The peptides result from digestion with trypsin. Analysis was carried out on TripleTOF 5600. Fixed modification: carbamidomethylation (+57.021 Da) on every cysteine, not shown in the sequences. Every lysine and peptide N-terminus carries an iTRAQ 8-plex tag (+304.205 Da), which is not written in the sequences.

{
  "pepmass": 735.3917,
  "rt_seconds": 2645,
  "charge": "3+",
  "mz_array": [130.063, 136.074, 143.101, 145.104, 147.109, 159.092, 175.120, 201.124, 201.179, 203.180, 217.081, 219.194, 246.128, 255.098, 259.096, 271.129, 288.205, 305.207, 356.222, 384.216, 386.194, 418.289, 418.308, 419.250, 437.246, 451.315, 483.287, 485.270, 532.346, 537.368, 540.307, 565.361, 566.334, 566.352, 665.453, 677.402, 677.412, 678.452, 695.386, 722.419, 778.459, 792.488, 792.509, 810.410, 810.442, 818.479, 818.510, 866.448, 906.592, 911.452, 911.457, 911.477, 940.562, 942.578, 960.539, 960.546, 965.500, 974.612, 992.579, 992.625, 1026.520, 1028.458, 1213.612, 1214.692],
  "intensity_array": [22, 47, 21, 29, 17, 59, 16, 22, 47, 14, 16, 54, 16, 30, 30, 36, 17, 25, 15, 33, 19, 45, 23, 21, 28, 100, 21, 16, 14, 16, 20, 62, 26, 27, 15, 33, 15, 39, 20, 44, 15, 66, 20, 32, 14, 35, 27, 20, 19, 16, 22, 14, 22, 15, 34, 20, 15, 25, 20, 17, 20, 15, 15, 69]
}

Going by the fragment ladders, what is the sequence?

Precursor record: m/z 735.3917 | charge 3+ | neutral mass 2203.153 Da.

y ladder, starting at 19.018 for water plus a proton, read from the C-terminus:
y1 451.315: +432.297 = K(+304.21)
y2 566.352: +115.037 = D
y3 695.386: +129.034 = E
y4 810.410: +115.024 = a mass that would fit D
y5 911.457: +101.047 = T
Going from the last y ion to the whole peptide (MH+): 1292.70 = a gap of unknown composition

The b series is read from the N-terminus and starts from a proton (1.007):
b1 418.289: +417.282 = L/I with the terminal +304.21
b2 565.361: +147.072 = F
b3 678.452: +113.091 = L/I
b? 792.488: +114.036 = a mass that would fit N, or G + G

Across the two ladders, b 792.488 to the complement of y 911.457: 501.22 = a gap of unknown composition

What the steps support is LFL[114.036][501.22]T[115.024]EDK; they leave the rest open. Read L as L or I.

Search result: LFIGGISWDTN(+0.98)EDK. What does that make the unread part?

Gap 114.036 -> GG (114.043)
Gap 501.22 -> ISWD (501.222)
Gap 115.024 -> N(+0.98) (115.027)
Calculated mass 2203.162 Da; observed 2203.153 Da.

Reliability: 0.99
What each peak is:
| m/z | ion |
|---|---|
| 451.315 | y_1 |
| 792.488 | b_5 |
| 565.361 | b_2 |
| 159.092 | immonium W |
| 418.289 | b_1 |
| 678.452 | b_3 |
| 810.410 | y_4 |
| 566.352 | y_2 |
| 911.457 | y_5 |
| 695.386 | y_3 |
| 537.368 | a_2 |